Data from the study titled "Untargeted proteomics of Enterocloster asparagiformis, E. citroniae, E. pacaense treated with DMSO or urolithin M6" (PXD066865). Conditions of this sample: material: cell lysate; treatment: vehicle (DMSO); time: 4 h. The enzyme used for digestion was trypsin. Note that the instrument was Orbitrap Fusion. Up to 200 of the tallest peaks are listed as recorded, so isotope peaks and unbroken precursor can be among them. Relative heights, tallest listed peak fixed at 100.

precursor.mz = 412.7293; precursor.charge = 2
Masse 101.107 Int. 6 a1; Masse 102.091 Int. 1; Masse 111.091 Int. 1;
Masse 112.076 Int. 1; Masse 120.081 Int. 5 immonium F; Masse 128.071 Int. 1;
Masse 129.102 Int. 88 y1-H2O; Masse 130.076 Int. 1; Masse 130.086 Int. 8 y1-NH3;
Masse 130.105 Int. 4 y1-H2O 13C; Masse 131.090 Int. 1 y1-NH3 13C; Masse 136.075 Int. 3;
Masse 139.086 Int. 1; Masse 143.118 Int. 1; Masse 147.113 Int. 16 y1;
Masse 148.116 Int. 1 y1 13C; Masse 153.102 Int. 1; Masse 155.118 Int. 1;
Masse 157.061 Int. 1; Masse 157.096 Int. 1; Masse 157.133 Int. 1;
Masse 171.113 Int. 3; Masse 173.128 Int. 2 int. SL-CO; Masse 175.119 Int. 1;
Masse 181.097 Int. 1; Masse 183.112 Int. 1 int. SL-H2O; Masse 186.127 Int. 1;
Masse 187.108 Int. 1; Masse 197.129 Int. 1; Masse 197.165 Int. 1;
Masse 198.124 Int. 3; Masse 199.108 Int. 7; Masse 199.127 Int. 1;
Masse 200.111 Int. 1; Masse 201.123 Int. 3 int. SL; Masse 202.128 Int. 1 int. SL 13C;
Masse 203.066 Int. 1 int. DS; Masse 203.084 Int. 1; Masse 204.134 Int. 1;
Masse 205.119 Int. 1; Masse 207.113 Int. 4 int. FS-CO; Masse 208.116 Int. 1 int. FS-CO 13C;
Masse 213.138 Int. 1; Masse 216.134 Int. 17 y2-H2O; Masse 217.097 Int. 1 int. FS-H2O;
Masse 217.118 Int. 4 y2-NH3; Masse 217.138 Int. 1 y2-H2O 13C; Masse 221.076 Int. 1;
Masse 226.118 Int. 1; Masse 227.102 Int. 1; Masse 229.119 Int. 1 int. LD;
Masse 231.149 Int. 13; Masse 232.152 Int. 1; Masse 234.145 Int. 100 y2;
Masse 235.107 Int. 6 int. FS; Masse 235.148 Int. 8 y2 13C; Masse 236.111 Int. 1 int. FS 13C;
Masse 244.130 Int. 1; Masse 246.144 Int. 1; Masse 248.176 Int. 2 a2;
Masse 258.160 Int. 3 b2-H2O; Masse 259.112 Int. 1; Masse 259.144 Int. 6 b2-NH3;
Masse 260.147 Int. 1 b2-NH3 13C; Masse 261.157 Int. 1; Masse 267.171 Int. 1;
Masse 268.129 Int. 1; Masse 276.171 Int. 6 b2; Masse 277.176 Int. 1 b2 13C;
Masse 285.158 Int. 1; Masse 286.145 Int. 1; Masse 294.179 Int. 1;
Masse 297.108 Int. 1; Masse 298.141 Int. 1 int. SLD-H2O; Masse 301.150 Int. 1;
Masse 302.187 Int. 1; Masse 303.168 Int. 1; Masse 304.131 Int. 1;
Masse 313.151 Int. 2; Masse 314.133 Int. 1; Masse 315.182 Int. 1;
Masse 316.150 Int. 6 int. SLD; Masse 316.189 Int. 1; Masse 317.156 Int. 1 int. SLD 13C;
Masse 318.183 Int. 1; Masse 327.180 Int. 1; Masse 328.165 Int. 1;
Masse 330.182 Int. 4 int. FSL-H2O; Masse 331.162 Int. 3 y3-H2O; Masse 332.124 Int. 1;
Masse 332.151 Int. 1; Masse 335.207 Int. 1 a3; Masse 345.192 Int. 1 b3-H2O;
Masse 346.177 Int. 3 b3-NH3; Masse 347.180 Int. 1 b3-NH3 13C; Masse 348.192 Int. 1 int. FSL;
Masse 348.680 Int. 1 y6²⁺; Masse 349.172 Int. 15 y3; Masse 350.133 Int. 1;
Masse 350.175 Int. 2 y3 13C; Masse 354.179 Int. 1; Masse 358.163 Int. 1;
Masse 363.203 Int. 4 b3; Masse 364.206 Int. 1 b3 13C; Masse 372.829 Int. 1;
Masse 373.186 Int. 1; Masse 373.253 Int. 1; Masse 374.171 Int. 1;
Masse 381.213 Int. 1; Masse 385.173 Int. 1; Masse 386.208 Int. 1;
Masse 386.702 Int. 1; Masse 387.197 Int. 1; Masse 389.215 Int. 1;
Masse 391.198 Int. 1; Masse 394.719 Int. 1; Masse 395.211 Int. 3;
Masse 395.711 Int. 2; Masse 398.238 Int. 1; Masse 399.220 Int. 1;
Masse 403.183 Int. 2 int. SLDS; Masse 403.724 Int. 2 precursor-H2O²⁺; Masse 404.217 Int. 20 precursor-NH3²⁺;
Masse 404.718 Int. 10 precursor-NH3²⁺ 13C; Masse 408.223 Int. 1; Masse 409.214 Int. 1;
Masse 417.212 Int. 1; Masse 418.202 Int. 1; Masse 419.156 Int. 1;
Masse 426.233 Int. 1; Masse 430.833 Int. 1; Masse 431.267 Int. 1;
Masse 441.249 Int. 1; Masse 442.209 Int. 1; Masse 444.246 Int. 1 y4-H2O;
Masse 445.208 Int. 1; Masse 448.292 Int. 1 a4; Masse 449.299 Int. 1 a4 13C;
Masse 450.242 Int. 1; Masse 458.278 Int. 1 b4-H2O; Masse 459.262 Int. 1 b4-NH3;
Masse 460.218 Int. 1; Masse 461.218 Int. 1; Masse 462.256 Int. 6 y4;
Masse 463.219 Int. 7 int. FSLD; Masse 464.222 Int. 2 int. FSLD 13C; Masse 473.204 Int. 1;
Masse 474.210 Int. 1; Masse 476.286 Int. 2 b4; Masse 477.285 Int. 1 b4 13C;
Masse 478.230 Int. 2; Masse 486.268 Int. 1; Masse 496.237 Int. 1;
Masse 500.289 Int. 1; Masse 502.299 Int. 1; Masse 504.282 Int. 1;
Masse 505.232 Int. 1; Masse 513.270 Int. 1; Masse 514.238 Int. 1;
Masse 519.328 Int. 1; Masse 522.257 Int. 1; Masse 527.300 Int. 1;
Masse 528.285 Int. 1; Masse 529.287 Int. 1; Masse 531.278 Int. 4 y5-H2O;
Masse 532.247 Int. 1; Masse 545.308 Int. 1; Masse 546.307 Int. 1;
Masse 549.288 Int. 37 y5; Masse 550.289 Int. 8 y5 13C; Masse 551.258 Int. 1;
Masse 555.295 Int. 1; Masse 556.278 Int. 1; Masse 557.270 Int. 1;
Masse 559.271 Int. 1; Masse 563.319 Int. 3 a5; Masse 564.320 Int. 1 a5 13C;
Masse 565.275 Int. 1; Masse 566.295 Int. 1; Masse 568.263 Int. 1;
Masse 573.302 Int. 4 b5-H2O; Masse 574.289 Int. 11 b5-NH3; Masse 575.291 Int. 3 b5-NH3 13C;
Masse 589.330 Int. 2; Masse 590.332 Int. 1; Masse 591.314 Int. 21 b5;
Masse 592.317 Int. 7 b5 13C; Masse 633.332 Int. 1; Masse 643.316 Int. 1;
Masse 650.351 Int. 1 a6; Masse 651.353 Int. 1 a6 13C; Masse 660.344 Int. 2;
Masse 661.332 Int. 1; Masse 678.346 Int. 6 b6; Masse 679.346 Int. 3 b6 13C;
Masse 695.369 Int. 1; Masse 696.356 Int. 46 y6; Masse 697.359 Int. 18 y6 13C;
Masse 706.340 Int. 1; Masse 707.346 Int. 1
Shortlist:
1) KFSLDSK [0.99]
Mass error: +0.1 ppm | Share of listed intensity explained: 85% | Measured neutral mass: 823.444 Da | Order not shown by the fragments: none